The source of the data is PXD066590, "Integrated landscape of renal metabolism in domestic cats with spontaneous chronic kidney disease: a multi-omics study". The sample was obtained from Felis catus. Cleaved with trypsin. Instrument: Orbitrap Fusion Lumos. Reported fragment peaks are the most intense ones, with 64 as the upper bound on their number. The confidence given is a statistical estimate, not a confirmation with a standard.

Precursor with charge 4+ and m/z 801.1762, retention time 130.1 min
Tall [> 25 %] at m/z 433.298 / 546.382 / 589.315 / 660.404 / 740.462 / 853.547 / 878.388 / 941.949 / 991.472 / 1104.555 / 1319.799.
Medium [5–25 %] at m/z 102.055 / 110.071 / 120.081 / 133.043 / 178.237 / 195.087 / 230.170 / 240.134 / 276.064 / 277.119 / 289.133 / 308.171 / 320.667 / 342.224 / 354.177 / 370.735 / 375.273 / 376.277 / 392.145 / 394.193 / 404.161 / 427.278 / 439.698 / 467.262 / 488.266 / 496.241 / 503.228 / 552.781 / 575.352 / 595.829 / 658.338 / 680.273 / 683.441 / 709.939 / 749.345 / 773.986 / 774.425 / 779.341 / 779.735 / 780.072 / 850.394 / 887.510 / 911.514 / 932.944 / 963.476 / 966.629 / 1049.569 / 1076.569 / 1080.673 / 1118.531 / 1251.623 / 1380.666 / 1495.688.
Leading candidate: GSNTC[+57.0215]ELIFEDC[+57.0215]K[+229.1629]VPAANILGHLGK[+229.1629] (good, 90%)
Modified residues: carbamidomethylation on C5, carbamidomethylation on C12, a TMT 6/10/11-plex tag on K13 and a TMT 6/10/11-plex tag on K25 | Chemical formula: C134[13C]8H231N35[15N]2O42S2 | Error: +0.9 ppm | Bond coverage: 10 of 24 | Source protein: Isovaleryl-CoA dehydrogenase, mitochondrial (IVD, A0ABI7Y7Z3) | Neutral mass: 3200.676 Da
Interpreted peaks: {"433.298": "y2", "660.404": "y11^2", "740.462": "y5", "1319.799": "y11", "546.382": "y3", "853.547": "y6", "941.949": "b14^2", "110.071": "Imm-H", "683.441": "y4", "230.170": "tag ion", "342.224": "y4^2", "709.939": "y12^2", "354.177": "PAAN internal", "467.262": "PAANI internal", "370.735": "y5^2", "120.081": "Imm-F", "376.277": "y1", "1251.623": "b21-NH3^2", "1118.531": "b18^2", "133.043": "Imm-C(cam)", "276.064": "DC[+57.0215] internal", "195.087": "GH internal", "1080.673": "y8", "966.629": "y7", "392.145": "FED internal", "308.171": "LGH internal", "102.055": "Imm-E", "932.944": "b14-H2O^2", "277.119": "FE internal", "240.134": "PAA internal", "427.278": "y6^2"}